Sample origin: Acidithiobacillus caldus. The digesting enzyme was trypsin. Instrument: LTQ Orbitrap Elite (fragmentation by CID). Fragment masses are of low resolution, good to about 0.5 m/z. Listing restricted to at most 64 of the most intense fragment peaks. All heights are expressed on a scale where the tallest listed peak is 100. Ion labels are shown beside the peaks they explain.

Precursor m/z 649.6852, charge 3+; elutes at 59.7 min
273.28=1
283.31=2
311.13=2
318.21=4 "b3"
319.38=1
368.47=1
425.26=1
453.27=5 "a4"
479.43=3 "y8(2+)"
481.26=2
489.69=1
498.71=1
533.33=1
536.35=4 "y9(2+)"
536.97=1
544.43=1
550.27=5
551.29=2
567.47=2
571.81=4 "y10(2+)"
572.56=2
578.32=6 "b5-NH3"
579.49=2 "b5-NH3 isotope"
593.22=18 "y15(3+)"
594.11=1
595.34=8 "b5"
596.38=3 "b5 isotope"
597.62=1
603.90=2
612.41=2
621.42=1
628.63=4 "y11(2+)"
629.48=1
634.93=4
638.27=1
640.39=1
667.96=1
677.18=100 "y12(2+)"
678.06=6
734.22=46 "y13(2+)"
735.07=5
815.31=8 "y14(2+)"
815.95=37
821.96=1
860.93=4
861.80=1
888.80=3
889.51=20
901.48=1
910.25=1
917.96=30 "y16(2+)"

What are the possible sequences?
LGFYNPIANPSELRIDK (firm, 99%)